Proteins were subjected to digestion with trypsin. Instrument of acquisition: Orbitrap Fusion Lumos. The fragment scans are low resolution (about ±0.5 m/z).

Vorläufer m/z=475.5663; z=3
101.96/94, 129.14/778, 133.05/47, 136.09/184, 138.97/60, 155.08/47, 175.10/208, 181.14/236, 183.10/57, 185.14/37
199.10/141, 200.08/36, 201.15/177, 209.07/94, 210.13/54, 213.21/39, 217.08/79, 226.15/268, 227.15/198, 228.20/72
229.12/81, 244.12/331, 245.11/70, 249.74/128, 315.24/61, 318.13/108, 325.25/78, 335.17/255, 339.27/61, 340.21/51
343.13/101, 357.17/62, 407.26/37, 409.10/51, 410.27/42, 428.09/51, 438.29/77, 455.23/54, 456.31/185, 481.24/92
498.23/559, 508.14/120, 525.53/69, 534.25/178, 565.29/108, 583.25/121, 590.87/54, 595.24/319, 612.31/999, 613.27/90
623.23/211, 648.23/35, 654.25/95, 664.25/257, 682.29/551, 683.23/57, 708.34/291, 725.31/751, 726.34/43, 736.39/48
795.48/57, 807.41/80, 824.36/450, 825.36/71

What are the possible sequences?
  EDLDKVLNYC(cam)R (99%)

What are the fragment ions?
101.96	a1+
136.09	imm. Y
175.10	y1+
217.08	a2+
249.74	y3++
318.13	y2-NH3+ or y7+++
335.17	y2+
407.26	b7++
481.24	y3-NH3+
498.23	y3+
534.25	y8++
583.25	b5-H2O+
590.87	y9++
595.24	y4-NH3+
612.31	y4+
613.27	y4+ iso1
648.23	y10++
708.34	y5-NH3+
725.31	y5+
726.34	y5+ iso1
807.41	y6-NH3+
824.36	y6+
825.36	y6+ iso1

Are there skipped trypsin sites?
Total missed: 1 (after K5).

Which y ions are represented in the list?
y1, y2, y3, y4, y5, y6, y8, y9 and y10.

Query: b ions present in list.
b7.

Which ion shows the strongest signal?
m/z 612.31 represents y4+, namely the last 4 residues (NYCR), charge 1+.